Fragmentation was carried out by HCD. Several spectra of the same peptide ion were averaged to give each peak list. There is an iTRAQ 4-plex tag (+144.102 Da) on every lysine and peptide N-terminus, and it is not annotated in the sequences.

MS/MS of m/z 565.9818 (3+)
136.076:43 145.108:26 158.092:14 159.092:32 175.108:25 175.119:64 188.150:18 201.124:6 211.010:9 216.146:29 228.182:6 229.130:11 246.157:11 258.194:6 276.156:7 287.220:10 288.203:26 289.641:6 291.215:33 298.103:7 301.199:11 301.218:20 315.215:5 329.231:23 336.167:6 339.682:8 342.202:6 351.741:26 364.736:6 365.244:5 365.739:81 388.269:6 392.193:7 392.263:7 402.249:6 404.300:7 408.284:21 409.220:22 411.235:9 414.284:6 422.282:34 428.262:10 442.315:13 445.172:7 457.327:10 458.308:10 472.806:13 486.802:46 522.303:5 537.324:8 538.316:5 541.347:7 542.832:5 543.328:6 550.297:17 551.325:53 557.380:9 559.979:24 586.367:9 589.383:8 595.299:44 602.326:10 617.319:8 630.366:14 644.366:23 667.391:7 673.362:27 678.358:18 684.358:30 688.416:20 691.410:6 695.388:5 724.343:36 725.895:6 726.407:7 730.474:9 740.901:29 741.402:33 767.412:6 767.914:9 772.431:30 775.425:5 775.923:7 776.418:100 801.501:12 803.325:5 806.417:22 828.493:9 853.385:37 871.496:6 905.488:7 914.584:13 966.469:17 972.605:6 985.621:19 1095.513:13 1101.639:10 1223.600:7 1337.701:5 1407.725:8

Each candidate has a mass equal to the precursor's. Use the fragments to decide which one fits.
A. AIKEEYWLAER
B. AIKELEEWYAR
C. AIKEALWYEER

AIKELEEWYAR (B). Series b and y, matched ions: 10 for A, 22 for B and 12 for C.

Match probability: 99%
Labelled peaks: 175.119 y1 +R, 246.157 y2 +A, 409.220 y3 +Y, 595.299 y4 +W, 724.343 y5 +E, 853.385 y6 +E, 966.469 y7 +L, 1095.513 y8 +E, 684.358 y9²⁺ +K, 740.901 y10²⁺ +I, 216.146 b1 +A, 329.231 b2 +I, 301.218 b3²⁺ +K, 730.474 b4 +E, 365.739 b4²⁺, 422.282 b5²⁺ +L, 972.605 b6 +E, 486.802 b6²⁺, 1101.639 b7 +E, 551.325 b7²⁺, 644.366 b8²⁺ +W, 725.895 b9²⁺ +Y, 158.092 y1-NH3, 229.130 y2-NH3, 392.193 y3-NH3, 289.641 y4-NH3²⁺, 188.150 a1, 559.979 precursor-H2O³⁺, 402.249 internal-KE, 445.172 internal-EEW, 136.076 imm Y, 159.092 imm W, 145.108 cleaved tag, 726.407 b9²⁺ M+1, 741.402 y10²⁺ M+1